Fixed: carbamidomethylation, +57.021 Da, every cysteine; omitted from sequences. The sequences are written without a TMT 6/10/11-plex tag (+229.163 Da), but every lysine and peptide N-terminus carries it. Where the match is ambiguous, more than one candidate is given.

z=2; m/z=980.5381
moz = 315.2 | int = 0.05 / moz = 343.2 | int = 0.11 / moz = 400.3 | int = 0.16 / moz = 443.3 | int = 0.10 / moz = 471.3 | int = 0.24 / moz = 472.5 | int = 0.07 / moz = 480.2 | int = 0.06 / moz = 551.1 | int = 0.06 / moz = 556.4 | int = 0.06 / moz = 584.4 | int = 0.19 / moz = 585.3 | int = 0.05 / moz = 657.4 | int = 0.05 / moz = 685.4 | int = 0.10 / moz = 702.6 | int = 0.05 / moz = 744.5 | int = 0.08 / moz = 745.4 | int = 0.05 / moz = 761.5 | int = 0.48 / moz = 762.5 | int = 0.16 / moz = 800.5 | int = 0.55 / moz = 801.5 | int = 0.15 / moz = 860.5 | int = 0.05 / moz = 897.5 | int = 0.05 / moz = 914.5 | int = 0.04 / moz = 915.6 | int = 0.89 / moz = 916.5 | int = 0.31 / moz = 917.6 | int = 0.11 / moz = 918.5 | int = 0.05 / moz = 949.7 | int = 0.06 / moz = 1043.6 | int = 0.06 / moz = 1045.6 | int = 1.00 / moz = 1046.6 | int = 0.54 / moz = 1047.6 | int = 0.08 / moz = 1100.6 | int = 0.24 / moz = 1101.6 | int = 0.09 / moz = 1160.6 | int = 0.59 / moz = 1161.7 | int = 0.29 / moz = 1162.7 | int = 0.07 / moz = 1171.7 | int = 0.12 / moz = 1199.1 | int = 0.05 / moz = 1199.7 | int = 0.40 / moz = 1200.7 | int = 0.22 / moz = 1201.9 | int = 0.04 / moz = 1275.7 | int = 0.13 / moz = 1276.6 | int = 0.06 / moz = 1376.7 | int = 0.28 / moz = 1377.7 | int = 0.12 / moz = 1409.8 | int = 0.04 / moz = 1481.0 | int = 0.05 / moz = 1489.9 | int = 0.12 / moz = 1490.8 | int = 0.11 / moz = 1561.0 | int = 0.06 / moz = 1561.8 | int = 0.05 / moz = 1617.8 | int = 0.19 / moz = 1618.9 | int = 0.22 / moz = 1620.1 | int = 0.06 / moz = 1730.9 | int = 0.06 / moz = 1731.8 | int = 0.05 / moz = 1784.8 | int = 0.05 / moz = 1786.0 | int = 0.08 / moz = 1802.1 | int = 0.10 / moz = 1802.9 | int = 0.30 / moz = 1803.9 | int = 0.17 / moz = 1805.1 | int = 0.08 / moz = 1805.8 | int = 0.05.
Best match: LGALTDDAGGVPLAFGTR, probability 0.99
Modifications: only the fixed ones | Elemental formula: C84[13C]4H143N22[15N]O27 | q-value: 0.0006 | From protein: BspA family leucine-rich repeat surface protein (PECAL_3P23410, A0A8J2SI20) | Protein positions: 231-248 | Order not fixed by the main ion series: A8-G9, P12-L13, F15-T17
What each peak is:
* 343.2 = b1
* 400.3 = b2
* 443.3 = a3
* 471.3 = b3
* 472.5 = b3 M+1
* 480.2 = y4
* 556.4 = a4
* 584.4 = b4
* 585.3 = b4 M+1
* 657.4 = a5
* 685.4 = b5
* 744.5 = y7-NH3
* 761.5 = y7
* 762.5 = y7 M+1
* 800.5 = b6
* 801.5 = b6 M+1
* 860.5 = y8
* 897.5 = b7-H2O
* 915.6 = b7
* 916.5 = b7 M+1
* 917.6 = y9
* 918.5 = y9 M+1
* 1043.6 = b9
* 1045.6 = y11
* 1046.6 = y11 M+1
* 1100.6 = b10
* 1101.6 = b10 M+1
* 1160.6 = y12
* 1161.7 = y12 M+1
* 1171.7 = a11
* 1199.7 = b11
* 1200.7 = b11 M+1
* 1275.7 = y13
* 1276.6 = y13 M+1
* 1376.7 = y14
* 1377.7 = y14 M+1
* 1409.8 = b13
* 1481.0 = b14
* 1489.9 = y15
* 1490.8 = y15 M+1
* 1561.0 = y16
* 1561.8 = y16 M+1
* 1617.8 = y17
* 1618.9 = y17 M+1
* 1786.0 = b17

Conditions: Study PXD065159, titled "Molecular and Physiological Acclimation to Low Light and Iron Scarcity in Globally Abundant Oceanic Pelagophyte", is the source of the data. The sample analysed here came from Pelagomonas calceolata. Sample conditions: strain: CCMP1756; material: cells; medium: Aquil synthetic seawater; mixed conditions: iron replete, deplete and resupply at high and low light, day and night, plus pooled reference; fraction: 4. Proteolysis: trypsin. The measurements used LTQ Orbitrap Velos as the mass spectrometer and CID for fragmentation. MS2 resolution: low (0.5 m/z tolerance).